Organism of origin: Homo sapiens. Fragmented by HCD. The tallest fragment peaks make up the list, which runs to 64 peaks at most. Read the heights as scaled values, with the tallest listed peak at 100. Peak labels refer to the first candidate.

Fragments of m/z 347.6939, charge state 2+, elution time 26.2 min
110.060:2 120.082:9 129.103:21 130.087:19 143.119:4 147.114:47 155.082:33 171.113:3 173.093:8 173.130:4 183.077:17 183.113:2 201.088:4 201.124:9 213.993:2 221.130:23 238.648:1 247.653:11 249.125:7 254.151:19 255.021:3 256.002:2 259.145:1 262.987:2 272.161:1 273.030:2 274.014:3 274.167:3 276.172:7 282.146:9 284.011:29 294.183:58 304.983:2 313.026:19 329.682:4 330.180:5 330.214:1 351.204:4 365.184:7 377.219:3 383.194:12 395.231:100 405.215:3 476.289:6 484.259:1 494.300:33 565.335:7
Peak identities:
m/z 147.114: y1
m/z 294.183: y2
m/z 395.231: y3
m/z 494.300: y4
m/z 247.653: y4++
m/z 565.335: y5
m/z 201.088: b2
m/z 129.103: y1-H2O
m/z 130.087: y1-NH3
m/z 276.172: y2-H2O
m/z 377.219: y3-H2O
m/z 476.289: y4-H2O
m/z 238.648: y4-H2O++
m/z 274.167: y5-H2O++
m/z 183.077: b2-H2O
m/z 282.146: b3-H2O
m/z 383.194: b4-H2O
m/z 173.093: a2
m/z 272.161: a3
m/z 143.119: AV-CO internal
m/z 171.113: AV internal
m/z 173.130: VT-CO internal
m/z 183.113: VT-H2O internal
m/z 201.124: VT internal
m/z 221.130: TF-CO internal
m/z 249.125: TF internal
m/z 120.082: immonium F
Assignment: EAVTFK [confident]
PTMs: none; Precursor mass error: +5.0 ppm; Matched intensity: 75%; Cleavages seen: 5 of 5; Precursor neutral mass: 693.373 Da